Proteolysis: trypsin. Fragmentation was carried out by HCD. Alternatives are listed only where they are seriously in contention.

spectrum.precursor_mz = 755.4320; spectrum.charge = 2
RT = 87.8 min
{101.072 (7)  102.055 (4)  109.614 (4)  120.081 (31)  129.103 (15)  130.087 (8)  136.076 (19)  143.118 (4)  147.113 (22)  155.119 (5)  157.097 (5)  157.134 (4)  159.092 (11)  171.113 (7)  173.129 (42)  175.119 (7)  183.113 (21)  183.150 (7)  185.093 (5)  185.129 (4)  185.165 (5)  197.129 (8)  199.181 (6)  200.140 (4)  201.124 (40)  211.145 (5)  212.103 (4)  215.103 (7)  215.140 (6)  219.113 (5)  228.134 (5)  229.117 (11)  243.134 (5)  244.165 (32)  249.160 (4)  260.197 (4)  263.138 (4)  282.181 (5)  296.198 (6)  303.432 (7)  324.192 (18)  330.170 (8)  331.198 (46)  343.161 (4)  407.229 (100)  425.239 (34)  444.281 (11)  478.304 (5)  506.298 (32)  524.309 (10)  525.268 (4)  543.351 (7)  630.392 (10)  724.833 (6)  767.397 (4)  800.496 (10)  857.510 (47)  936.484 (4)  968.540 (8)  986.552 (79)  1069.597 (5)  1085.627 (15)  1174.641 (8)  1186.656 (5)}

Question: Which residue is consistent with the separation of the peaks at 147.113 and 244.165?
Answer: The peaks are 97.052 apart, matching proline (P) with residue mass 97.053.

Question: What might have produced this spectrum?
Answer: (pyro)-QIVTVEGGLSVISPK
Confidence in the match: almost certain
Next best: none close

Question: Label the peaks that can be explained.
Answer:
101.072,imm Q
102.055,imm E
129.103,y1-H2O
130.087,y1-NH3
143.118,internal GL-CO
147.113,y1
157.097,internal SP-CO
171.113,internal GL
173.129,internal VT-CO
183.113,internal VT-H2O
185.093,internal SP
197.129,a2
201.124,internal VT
228.134,internal GGL
229.117,internal VE
244.165,y2
296.198,a3
324.192,b3
331.198,y3
343.161,internal VEGG
407.229,b4-H2O
425.239,b4
444.281,y4
506.298,b5-H2O
524.309,b5
543.351,y5
767.397,b8
800.496,y8
857.510,y9
968.540,y10-H2O
986.552,y10
1085.627,y11